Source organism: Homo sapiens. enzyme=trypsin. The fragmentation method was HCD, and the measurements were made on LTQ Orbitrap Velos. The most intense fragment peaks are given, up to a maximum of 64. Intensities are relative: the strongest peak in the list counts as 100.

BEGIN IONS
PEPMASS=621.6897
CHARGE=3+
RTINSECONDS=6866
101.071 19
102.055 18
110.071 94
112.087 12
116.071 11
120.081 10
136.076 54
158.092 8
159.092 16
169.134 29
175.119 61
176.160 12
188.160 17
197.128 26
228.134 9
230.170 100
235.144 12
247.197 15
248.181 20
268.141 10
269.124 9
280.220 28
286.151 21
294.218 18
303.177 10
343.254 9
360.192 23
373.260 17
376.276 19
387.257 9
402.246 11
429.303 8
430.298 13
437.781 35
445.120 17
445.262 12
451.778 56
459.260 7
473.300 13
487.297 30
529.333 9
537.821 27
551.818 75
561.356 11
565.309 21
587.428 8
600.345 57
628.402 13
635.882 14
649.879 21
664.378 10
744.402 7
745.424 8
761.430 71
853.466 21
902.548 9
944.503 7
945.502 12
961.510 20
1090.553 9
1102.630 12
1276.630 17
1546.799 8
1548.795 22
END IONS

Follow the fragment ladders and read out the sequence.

Precursor (3+) at m/z 621.6897: neutral mass 1862.047 Da.

Starting from water plus a proton (19.018), the y series reads from the C-terminus:
y1 175.119: +156.101 = R
y2 303.177: +128.058 = Q
y3 402.246: +99.069 = V
y4 565.309: +163.063 = Y
y5 664.378: +99.069 = V
y6 761.430: +97.052 = P
y8 961.510: +200.080 = tentatively A + E, order unknown
y9 1090.553: +129.043 = E
y10 1276.630: +186.077 = W
From the final y ion to the whole peptide (MH+): 586.42 = K(+229.16) with the terminal +229.16

Series: b; read from: N-terminus; start: a proton (1.007):
b1 587.428: +586.421 = K(+229.16) with the terminal +229.16
b3 902.548: +315.120 = tentatively E + W, order unknown
b5 1102.630: +200.082 = tentatively A + E, order unknown

These singly charged ions give only part of the sequence: (+229.16)-K(+229.16)WE[200.082 Da]PVYVQR.

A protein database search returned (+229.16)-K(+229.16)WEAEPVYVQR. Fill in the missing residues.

200.082 = AE (calculated 200.080)
The peptide's calculated mass is 1862.046 Da.

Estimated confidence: firm, 99%
Assignments:
m/z 175.119: y1
m/z 303.177: y2
m/z 402.246: y3
m/z 565.309: y4
m/z 664.378: y5
m/z 761.430: y6
m/z 961.510: y8
m/z 1090.553: y9
m/z 1276.630: y10
m/z 587.428: b1
m/z 294.218: b1²⁺
m/z 387.257: b2²⁺
m/z 902.548: b3
m/z 451.778: b3²⁺
m/z 487.297: b4²⁺
m/z 1102.630: b5
m/z 551.818: b5²⁺
m/z 600.345: b6²⁺
m/z 649.879: b7²⁺
m/z 158.092: y1-NH3
m/z 286.151: y2-NH3
m/z 744.402: y6-NH3
m/z 169.134: PV-CO internal
m/z 197.128: PV internal
m/z 228.134: VQ internal
m/z 360.192: PVY internal
m/z 459.260: PVYV internal
m/z 101.071: imm Q
m/z 102.055: imm E
m/z 112.087: imm R-NH3
m/z 136.076: imm Y
m/z 159.092: imm W
m/z 230.170: cleaved tag